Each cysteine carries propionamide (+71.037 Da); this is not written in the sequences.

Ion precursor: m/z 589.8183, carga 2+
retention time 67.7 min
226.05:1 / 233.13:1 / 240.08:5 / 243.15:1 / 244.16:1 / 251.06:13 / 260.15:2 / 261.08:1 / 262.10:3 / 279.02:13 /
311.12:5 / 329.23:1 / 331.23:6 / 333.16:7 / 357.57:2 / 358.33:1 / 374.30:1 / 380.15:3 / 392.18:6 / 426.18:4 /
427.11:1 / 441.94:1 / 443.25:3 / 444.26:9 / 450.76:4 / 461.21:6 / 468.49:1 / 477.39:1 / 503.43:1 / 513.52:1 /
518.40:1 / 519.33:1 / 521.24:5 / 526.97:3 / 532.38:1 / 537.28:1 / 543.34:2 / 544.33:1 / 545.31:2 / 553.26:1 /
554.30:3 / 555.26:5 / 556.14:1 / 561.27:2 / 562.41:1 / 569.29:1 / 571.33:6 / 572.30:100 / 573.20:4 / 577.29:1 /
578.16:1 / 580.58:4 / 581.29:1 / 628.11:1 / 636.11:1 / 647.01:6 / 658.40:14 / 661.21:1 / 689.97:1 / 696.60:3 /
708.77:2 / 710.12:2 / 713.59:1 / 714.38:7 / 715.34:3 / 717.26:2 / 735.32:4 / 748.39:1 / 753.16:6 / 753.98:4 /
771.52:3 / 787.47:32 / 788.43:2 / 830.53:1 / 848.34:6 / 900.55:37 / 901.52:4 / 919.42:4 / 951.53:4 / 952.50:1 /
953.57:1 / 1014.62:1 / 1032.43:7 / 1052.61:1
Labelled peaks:
  331.23 y3
  444.26 y4
  658.40 y6
  787.47 y7
  900.55 y8
  450.76 y8^2
  279.02 b2
  392.18 b3
  521.24 b4
  735.32 b6
  848.34 b7
  919.42 b8
  1032.43 b9
  262.10 b2-NH3
  251.06 a2
  788.43 y7 M+1
Suggested sequence: DYLEDVIALK
Estimated confidence: very strong
Alternatives: none close
Modifications: none
Chemical formula: C54H87N11O18
Mass error: -0.9 ppm
Intensity explained: 39%
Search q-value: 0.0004
Precursor neutral mass: 1177.622 Da

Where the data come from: The sample was digested using trypsin. The fragmentation method was CID, and the measurements were made on LTQ Orbitrap Velos. Fragment masses are of low resolution, good to about 0.5 m/z.